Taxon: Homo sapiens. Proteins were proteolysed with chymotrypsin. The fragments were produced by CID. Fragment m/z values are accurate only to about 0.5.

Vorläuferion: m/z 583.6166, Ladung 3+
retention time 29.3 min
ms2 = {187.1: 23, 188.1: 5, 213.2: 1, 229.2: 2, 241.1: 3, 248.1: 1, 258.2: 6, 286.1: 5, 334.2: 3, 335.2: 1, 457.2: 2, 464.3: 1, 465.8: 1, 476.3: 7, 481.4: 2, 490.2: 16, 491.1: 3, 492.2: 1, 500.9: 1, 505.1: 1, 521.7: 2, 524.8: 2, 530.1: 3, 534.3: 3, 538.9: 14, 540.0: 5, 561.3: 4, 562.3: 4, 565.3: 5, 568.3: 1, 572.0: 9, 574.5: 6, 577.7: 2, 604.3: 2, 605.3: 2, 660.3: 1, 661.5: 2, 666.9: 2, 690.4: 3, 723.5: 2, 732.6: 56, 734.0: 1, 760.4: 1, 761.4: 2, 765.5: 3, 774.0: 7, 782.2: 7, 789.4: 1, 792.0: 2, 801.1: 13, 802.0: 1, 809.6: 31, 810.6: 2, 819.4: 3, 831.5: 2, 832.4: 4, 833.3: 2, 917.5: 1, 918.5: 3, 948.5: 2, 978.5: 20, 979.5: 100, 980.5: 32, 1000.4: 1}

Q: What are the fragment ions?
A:
| m/z | ion |
|---|---|
| 561.3 | y5 |
| 690.4 | y6 |
| 819.4 | y7 |
| 538.9 | y9^2 |
| 732.6 | y13^2 |
| 782.2 | y14^2 |
| 286.1 | b2 |
| 774.0 | b13^2 |
| 809.6 | b14^2 |
| 723.5 | y13-H2O^2 |
| 258.2 | a2 |

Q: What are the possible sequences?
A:
- WVGKDSQEEEKTEAL (confidence 0.99)